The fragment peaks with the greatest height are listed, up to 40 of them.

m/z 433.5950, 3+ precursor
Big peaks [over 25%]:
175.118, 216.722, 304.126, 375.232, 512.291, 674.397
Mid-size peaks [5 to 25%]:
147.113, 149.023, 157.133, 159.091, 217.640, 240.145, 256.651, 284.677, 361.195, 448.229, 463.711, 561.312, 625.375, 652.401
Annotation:
175.12  y1
375.23  y3
512.29  y4
256.65  y4^2+
625.38  y5
448.23  b3
561.31  b4
674.40  b5
Plausible peptides:
1. RQYLLLHSLR - 99%
Modified residues: none | Chemical formula: C59H99N19O14 | Error: +1.0 ppm | Bonds covered: 6 of 9 | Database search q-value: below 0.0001 | Source protein: Cullin associated and neddylation dissociated 2 (putative) (CAND2, E1BNE2) | Species: Bos taurus | Measured neutral mass: 1297.763 Da

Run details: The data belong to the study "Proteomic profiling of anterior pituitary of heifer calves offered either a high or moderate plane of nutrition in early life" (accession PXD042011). Derived from Bos taurus. Recorded for this sample: material: anterior pituitary; time: 21 weeks of age. The proteins underwent trypsin digestion. MS instrument: Q Exactive HF | fragmentation: HCD.